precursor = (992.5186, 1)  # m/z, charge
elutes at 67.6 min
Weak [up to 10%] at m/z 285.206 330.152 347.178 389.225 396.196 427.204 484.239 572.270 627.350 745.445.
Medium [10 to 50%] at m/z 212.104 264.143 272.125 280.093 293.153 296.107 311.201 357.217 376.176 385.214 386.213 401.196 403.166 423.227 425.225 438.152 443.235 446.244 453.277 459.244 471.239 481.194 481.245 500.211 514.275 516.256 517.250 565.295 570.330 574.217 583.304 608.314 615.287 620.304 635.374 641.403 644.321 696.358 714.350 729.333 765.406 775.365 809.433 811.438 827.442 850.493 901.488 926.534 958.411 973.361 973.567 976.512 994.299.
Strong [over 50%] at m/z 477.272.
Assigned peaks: {"477.272": "y4", "608.314": "y5 +M", "272.125": "b3 +AEA", "385.214": "b4 +I", "516.256": "b5 +M", "714.350": "b7 +PT", "827.442": "b8 +I", "809.433": "b8-H2O", "357.217": "a4", "330.152": "MPT internal", "443.235": "IMPT internal"}
Putative peptide: AEAIMPTIF
Probability correct: 99%
PTMs: none
Chemical formula: C46H73N9O13S
Calculated monoisotopic mass: 991.5049 Da
Error: +6.5 ppm
Intensity explained: 31%
Bond coverage: 5 of 8
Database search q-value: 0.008
Source protein: CLIP-associating protein 1 (CLASP1, Q7Z460)
Residues the ladder does not order: A1-A3, P6-T7

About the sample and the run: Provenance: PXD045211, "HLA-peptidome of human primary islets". Sample species: Homo sapiens. Sample conditions: material: pancreatic islets; clinical group: non-diabetic donor; treatment: none (untreated); extract: HLA class I-bound peptides (W6/32 immunoprecipitation). The workflow contained no protease digestion step. For these measurements the instrument was timsTOF SCP.